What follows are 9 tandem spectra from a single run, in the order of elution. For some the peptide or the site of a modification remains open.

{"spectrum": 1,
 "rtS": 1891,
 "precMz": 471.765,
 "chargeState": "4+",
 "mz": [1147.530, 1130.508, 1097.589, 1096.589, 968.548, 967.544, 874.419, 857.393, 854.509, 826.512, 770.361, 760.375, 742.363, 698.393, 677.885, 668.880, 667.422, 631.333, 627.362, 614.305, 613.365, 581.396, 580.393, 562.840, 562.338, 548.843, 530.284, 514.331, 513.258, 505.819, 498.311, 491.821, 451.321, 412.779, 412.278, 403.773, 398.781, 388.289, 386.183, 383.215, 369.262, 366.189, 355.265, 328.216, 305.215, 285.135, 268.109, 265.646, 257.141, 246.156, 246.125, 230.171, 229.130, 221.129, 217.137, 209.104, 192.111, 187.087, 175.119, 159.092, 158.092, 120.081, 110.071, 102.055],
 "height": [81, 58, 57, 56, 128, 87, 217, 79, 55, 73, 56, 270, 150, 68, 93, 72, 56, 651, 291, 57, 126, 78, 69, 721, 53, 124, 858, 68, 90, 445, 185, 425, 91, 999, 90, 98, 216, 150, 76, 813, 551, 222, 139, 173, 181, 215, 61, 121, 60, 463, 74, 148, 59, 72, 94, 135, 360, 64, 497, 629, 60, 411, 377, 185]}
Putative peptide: (+304.21)-K(+304.21)SWNETFHAR, 0.99
Matched peaks:
mz,ion
102.055,imm. E
110.071,imm. H
120.081,imm. F
158.092,y1-NH3
159.092,imm. W
175.119,y1
192.111,y3++
209.104,int(HA)
229.130,y2-NH3
246.156,y2
257.141,int(FH-CO)
265.646,y4++
285.135,int(FH)
305.215,whole tag
366.189,y3-NH3
369.262,b1++
383.215,y3
386.183,int(TFH)
403.773,b2-H2O++
412.779,b2++
505.819,b3++
513.258,y4-NH3
530.284,y4
562.840,b4++
614.305,y5-NH3
627.362,b5++
631.333,y5
668.880,b6-H2O++
677.885,b6++
742.363,y6-H2O
760.375,y6
857.393,y7-NH3
874.419,y7
1130.508,y9-NH3
1147.530,y9

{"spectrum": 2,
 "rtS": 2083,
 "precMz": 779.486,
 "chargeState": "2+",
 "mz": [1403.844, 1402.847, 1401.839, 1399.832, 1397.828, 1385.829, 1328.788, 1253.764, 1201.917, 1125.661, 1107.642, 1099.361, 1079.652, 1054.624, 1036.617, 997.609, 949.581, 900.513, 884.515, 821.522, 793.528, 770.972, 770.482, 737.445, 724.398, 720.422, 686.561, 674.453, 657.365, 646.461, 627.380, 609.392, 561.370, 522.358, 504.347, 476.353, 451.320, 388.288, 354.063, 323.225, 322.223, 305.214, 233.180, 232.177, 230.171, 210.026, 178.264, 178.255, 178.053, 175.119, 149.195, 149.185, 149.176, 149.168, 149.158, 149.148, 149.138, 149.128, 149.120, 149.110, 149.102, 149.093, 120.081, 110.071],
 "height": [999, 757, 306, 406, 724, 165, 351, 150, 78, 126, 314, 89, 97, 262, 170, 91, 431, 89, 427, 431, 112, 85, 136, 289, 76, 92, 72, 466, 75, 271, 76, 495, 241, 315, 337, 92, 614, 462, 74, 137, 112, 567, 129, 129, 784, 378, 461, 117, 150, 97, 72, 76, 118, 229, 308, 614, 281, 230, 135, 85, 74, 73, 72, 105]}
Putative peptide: K(+304.21)AGIFQSAK(+304.21), 0.85; or (+304.21)-KAGIFQSAK(+304.21), 0.10
The site of the modification is ambiguous.
Matched peaks (top candidate):
mz,ion
120.081,imm. F
305.214,whole tag
451.320,y1
476.353,a2
504.347,b2
522.358,y2
561.370,b3
609.392,y3
646.461,a4
674.453,b4
720.422,y4-NH3
737.445,y4
770.482,p-H2O++
770.972,p-NH3++
793.528,a5
821.522,b5
884.515,y5
949.581,b6
997.609,y6
1036.617,b7
1054.624,y7
1079.652,a8
1107.642,b8
1125.661,y8

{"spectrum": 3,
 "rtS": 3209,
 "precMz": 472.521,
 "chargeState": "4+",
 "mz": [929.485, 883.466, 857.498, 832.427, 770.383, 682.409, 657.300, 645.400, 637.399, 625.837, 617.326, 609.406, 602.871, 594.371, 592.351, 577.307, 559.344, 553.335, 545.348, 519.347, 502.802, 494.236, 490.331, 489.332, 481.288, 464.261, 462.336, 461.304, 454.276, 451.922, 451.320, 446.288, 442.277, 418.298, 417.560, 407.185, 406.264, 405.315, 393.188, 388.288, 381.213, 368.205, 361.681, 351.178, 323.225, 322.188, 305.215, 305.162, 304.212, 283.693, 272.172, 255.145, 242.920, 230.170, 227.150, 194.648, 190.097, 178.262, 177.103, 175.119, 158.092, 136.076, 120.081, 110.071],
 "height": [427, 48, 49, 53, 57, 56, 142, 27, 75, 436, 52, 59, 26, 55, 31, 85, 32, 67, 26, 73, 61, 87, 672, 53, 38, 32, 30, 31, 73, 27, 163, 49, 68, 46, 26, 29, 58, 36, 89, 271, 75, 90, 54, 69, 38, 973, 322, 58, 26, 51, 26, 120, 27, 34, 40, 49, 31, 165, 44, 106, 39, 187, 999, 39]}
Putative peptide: K(+304.21)GFPNRILYGDFR, 0.98
Matched peaks:
mz,ion
120.081,imm. F
136.076,imm. Y
158.092,y1-NH3
175.119,y1
305.162,y2-NH3
305.215,whole tag
322.188,y2
368.205,int(PNR)
405.315,a1
417.560,y10+++
462.336,a2
481.288,int(PNRI)
490.331,b2
494.236,y4
502.802,b6++
559.344,b7++
577.307,y9++
594.371,int(PNRIL)
609.406,a3
617.326,y10-NH3++
625.837,y10++
637.399,b3
657.300,y5
770.383,y6
883.466,y7

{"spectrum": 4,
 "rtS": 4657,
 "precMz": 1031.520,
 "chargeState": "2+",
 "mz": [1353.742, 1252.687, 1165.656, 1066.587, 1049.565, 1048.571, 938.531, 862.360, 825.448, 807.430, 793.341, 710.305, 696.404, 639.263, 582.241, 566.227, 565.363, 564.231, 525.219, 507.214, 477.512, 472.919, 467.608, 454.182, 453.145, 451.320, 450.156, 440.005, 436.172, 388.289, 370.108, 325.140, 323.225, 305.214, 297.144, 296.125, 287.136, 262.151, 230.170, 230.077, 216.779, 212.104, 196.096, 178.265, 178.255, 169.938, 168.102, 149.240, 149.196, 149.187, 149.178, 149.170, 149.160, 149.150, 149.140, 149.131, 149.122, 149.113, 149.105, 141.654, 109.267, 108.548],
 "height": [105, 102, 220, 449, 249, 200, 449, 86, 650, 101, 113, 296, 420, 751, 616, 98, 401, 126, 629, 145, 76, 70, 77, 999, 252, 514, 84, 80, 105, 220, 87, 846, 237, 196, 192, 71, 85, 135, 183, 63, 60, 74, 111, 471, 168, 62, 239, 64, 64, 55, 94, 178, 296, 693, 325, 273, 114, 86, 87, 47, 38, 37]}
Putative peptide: (+304.21)-QSSPRMGQPGPGSMPSR picked at isotope +1, 0.60
Matched peaks:
mz,ion
262.151,y2
305.214,whole tag
1048.571,b7
1049.565,b7 M+1

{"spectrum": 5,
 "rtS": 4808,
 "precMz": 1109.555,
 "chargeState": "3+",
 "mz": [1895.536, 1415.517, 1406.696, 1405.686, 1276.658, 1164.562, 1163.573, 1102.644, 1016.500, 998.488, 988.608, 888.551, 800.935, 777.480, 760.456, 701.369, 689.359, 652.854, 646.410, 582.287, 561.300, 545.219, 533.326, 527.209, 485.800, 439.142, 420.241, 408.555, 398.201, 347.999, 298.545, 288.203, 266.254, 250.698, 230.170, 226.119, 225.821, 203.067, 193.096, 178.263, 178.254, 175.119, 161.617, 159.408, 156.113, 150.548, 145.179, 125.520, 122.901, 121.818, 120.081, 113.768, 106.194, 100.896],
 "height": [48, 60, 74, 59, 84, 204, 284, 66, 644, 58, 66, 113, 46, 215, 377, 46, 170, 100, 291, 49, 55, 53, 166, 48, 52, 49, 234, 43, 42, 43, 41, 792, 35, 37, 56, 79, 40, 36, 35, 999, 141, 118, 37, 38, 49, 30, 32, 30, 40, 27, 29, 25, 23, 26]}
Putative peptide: DLLNK(+304.21)VDSDNLC(+57.02)TEEIFPTEGAGTDLR, 0.90
Matched peaks:
mz,ion
120.081,imm. F
175.119,y1
203.067,int(DS)
288.203,y2
485.800,b6-NH3++
561.300,y5
582.287,y11++
652.854,b9++
689.359,y7
701.369,b10-NH3++
888.551,b5
998.488,y10-H2O
1016.500,y10
1102.644,b7
1163.573,y11
1276.658,y12
1405.686,y13
1406.696,y13 M+1

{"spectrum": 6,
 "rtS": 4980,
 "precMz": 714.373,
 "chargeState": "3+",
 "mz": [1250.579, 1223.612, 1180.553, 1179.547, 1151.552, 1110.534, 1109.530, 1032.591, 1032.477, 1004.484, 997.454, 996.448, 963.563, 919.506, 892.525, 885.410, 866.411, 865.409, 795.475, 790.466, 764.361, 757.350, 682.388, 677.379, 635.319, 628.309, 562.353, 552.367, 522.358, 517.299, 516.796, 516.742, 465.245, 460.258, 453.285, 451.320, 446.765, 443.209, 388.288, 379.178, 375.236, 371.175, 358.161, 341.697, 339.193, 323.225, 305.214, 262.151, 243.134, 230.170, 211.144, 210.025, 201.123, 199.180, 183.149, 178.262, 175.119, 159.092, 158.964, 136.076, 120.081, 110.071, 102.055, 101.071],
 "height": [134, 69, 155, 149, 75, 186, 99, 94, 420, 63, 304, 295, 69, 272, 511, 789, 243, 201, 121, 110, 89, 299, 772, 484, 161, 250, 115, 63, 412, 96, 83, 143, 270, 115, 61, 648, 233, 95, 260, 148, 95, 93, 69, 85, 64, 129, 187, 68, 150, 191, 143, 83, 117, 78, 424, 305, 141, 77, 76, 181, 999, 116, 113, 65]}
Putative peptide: K(+304.21)EDLELIMTEMEISR, 0.90
Matched peaks:
mz,ion
102.055,imm. E
175.119,y1
262.151,y2
305.214,whole tag
339.193,b3++
375.236,y3
460.258,b5++
516.796,b6++
517.299,b6++ M+1
562.353,b2
635.319,y5
677.379,b3
764.361,y6
790.466,b4
865.409,y7
919.506,b5
996.448,y8
997.454,y8 M+1
1032.591,b6
1109.530,y9

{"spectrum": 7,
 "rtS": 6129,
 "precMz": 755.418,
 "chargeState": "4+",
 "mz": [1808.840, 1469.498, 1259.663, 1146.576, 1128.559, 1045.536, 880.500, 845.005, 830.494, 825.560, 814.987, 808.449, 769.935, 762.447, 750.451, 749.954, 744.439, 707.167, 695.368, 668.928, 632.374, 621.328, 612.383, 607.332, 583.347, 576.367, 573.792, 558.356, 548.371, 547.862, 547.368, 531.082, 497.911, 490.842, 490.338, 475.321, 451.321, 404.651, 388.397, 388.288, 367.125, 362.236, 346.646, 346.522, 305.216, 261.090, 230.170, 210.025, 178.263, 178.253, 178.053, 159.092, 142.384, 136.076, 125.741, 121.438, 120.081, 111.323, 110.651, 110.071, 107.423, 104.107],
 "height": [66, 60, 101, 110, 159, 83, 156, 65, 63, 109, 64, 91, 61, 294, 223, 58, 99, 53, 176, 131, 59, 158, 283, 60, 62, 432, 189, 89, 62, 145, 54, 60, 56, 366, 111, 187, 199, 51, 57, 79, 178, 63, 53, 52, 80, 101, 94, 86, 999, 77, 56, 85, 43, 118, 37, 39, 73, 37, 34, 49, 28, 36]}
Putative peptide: (+304.21)-GITWGED(-18.01)TLMEYLENPK(+304.21)K(+304.21), 0.45; or (+304.21)-GITWGE(-18.01)DTLMEYLENPK(+304.21)K(+304.21), 0.35; or (+304.21)-GITWGEDT(-18.01)LMEYLENPK(+304.21)K(+304.21), 0.05
The site of the modification is ambiguous.
Matched peaks (top candidate):
mz,ion
136.076,imm. Y
159.092,imm. W
261.090,int(ME)
305.216,whole tag
362.236,b1
451.321,y1
475.321,b2
490.842,y3++
547.862,y4++
548.371,a3
558.356,b3-H2O
576.367,b3
612.383,y5++
668.928,y6++
744.439,b4-H2O
750.451,y7++
762.447,b4
814.987,y8++
880.500,y9++
1045.536,b7
1128.559,b8-H2O
1146.576,b8
1259.663,b9

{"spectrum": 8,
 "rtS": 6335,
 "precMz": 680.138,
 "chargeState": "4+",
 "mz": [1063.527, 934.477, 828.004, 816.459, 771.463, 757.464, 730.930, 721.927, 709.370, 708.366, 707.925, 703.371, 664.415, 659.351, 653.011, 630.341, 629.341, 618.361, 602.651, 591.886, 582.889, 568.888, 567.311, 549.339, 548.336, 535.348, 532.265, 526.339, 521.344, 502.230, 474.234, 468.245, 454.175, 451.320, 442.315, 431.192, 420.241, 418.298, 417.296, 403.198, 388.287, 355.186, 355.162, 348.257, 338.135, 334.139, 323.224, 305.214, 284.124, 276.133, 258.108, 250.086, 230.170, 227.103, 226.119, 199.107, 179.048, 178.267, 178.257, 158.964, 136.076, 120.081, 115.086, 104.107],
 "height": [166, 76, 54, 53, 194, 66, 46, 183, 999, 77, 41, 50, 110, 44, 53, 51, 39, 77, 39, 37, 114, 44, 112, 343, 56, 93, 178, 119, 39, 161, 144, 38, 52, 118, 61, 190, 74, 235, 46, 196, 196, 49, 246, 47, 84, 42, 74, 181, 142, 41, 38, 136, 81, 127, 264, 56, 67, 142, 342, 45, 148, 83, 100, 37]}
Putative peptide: no confident match

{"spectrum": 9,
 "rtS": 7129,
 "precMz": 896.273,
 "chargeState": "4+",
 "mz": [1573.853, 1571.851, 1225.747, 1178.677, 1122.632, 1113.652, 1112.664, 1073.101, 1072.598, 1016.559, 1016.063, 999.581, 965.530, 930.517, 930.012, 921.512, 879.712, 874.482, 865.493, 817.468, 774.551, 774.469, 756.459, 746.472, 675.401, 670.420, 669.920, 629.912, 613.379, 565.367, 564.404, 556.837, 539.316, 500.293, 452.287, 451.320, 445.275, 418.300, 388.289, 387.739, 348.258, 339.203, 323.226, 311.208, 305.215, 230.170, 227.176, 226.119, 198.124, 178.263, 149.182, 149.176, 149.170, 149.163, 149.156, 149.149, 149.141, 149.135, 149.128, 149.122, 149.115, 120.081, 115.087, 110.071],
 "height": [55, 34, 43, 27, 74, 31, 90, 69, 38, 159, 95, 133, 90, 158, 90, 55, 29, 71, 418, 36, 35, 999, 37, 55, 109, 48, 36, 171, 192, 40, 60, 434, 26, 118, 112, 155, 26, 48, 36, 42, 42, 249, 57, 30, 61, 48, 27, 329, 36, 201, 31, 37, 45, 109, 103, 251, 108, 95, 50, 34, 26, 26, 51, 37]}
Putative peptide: (+304.21)-IAEGVPQLLIVLTAEPSGDDVRGPSVVLK(+304.21) picked at isotope +1, 0.35
Matched peaks:
mz,ion
305.215,whole tag
339.203,int(PQL)
418.300,b1
451.320,y1
452.287,int(PQLL)
564.404,y2
565.367,int(PQLLI)
629.912,y9++
675.401,b4
746.472,a5
756.459,b5-H2O
774.469,b5
865.493,y14++
930.012,y15++
930.517,y15++ M+1
965.530,y16++
999.581,b7
1016.063,y17++
1016.559,y17++ M+1
1072.598,y18++
1073.101,y18++ M+1
1112.664,b8
1178.677,y20++
1225.747,b9

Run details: The sample was sourced from Mus musculus. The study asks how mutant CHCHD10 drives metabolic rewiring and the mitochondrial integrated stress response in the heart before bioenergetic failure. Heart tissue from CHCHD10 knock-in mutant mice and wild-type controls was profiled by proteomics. The sample: material: heart. Digest: trypsin. Spectra from Orbitrap Fusion Lumos, fragmentation method HCD.